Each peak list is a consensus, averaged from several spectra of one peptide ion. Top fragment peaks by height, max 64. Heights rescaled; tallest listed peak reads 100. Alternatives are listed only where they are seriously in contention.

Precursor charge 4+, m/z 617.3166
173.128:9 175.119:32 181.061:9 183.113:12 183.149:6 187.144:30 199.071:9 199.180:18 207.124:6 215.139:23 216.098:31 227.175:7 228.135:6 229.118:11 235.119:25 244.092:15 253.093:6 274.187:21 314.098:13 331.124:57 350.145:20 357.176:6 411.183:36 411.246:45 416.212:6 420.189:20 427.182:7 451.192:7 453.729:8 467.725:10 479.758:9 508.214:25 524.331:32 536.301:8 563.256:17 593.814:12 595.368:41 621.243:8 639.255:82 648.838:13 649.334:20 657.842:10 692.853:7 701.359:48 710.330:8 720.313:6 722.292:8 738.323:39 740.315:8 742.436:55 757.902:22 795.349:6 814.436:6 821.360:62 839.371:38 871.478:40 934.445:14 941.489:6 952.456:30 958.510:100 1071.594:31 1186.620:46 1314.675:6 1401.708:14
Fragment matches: 175.119 y1 +R | 274.187 y2 +V | 411.246 y3 +H | 524.331 y4 +L | 595.368 y5 +A | 742.436 y6 +F | 871.478 y7 +E | 958.510 y8 +S | 479.758 y8^2 | 1071.594 y9 +L | 536.301 y9^2 | 1186.620 y10 +D | 593.814 y10^2 | 1314.675 y11 +Q | 657.842 y11^2 | 1401.708 y12 +S | 701.359 y12^2 | 757.902 y13^2 +I | 814.436 y14^2 +L | 235.119 b2 +PH | 350.145 b3 +D | 451.192 b4 +T | 508.214 b5 +G | 639.255 b6 +M | 738.323 b7 +V | 839.371 b8 +T | 420.189 b8^2 | 952.456 b9 +L | 941.489 y8-NH3 | 648.838 y11-H2O^2 | 649.334 y11-NH3^2 | 621.243 b6-H2O | 720.313 b7-H2O | 821.360 b8-H2O | 411.183 b8-H2O^2 | 934.445 b9-H2O | 467.725 b9-H2O^2 | 207.124 a2 | 710.330 a7 | 187.144 int TL-CO | 199.180 int LI-CO | 215.139 int TL | 216.098 int SQ | 227.175 int LI | 229.118 int DL | 244.092 int QD | 253.093 int HD | 331.124 int SQD | 357.176 int QDL
Proposed peptides:
1) PHDTGMVTLISQDLSEFALHVR (prob. 0.98)
PTMs: none; Calculated monoisotopic mass: 2465.2373 Da; Matched intensity: 91%; Source protein: Formate-dependent phosphoribosylglycinamide formyltransferase (purT, P33221); Position in protein: 284-305; Order taken from the database: P1-H2

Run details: The analysed material came from Escherichia coli. Fragmentation = HCD.